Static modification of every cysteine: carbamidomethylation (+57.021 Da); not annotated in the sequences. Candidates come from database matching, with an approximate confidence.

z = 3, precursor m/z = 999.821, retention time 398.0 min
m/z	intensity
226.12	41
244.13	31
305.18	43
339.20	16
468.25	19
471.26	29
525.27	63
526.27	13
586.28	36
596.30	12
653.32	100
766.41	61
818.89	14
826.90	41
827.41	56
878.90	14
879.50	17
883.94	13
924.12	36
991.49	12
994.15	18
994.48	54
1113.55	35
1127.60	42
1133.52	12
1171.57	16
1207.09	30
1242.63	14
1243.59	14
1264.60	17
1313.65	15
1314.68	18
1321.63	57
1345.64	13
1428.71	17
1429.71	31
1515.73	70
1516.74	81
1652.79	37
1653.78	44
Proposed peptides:
#1 LDKNDADFVDVIHSDADTFLLGAGYGTK (secure, 99%)
Mods: none
Formula: C133H201N33O46
Monoisotopic mass: 2996.4403 Da
Backbone bonds with an ion: 17 of 27
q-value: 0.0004
Observed mass: 2996.441 Da
Residues the ladder does not order: L1-N4, A6-D7, F8-D10, V11-I12, T18-F19, G26-K28
Assignments: 305.18 = y3; 468.25 = y4; 525.27 = y5; 596.30 = y6; 653.32 = y7; 766.41 = y8; 879.50 = y9; 1127.60 = y11; 1242.63 = y12; 1313.65 = y13; 1428.71 = y14; 1515.73 = y15; 1652.79 = y16; 826.90 = y16²⁺; 1113.55 = y21²⁺; 471.26 = b4; 586.28 = b5; 1133.52 = b10; 1345.64 = b12; 339.20 = b3-H2O; 994.15 = precursor-NH3³⁺; 244.13 = internal DK; 827.41 = y16²⁺ iso1; 994.48 = precursor-NH3³⁺ iso1; 1516.74 = y15 iso1; 1653.78 = y16 iso1

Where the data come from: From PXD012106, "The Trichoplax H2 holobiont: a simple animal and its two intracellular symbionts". The sample material stems from Trichoplax sp. H2. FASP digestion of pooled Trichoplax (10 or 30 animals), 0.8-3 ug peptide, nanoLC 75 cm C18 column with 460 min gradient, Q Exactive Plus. The enzyme used for digestion was trypsin. Tandem mass spectra were obtained by HCD.